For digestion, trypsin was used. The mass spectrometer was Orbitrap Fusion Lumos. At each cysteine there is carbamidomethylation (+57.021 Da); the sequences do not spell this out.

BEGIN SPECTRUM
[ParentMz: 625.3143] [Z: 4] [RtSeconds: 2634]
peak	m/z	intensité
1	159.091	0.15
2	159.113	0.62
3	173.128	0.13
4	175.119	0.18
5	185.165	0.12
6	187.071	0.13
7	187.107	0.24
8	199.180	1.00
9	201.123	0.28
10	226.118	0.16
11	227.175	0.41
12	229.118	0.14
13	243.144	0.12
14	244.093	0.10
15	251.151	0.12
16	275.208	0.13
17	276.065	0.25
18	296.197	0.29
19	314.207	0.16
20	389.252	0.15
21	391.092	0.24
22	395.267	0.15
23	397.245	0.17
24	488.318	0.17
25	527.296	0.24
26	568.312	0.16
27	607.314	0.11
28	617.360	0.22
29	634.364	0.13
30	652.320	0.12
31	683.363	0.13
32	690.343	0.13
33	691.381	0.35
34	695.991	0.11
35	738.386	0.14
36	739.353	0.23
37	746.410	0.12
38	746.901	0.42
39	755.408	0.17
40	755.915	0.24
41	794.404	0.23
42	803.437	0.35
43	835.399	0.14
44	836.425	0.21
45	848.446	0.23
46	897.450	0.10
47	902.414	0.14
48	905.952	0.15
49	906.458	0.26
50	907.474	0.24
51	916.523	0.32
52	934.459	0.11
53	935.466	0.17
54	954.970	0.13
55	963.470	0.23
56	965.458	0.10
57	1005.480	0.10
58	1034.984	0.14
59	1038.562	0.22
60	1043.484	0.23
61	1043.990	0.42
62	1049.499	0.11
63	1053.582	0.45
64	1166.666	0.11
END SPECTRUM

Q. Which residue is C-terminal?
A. That is lysine (K).

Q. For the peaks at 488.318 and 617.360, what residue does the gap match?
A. The spacing of 129.042 matches glutamate (E), whose residue mass is 129.043.

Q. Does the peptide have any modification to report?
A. No, none.

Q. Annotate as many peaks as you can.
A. y2 +KK (275.21), y3 +N (389.25), y4 +V (488.32), y5 +E (617.36), y6 +W (803.44), y7 +L (916.52), y8 +H (1053.58), y8(2+) (527.30), y9 +I (1166.67), y10(2+) +T (634.36), y11(2+) +N (691.38), y12(2+) +Q (755.41), y14(2+) +GE (848.45), y15(2+) +D (905.95), y16(2+) +D (963.47), y17(2+) +C (1043.48), y17(3+) (695.99), b2 +II (227.18), b3 +S (314.21), y12-H2O(2+) (746.41), y12-NH3(2+) (746.90), y15-NH3(2+) (897.45), b3-H2O (296.20), b4-H2O (395.27), a2 (199.18), internal SV-CO (159.11), internal IS-CO (173.13), internal GE (187.07), internal SV (187.11), internal IS (201.12), internal EV (229.12), internal NK (243.14), internal IH (251.15), internal CD (276.07), internal CDD (391.09), W immonium (159.09), y12(2+) M+1 (755.92), y15(2+) M+1 (906.46), y17(2+) M+1 (1043.99)

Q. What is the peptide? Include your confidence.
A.
- IISVCDDGEQNTIHLWEVNKK | 99%

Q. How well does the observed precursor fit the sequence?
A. Calculated m/z 625.3141 implies an error of +0.4 ppm.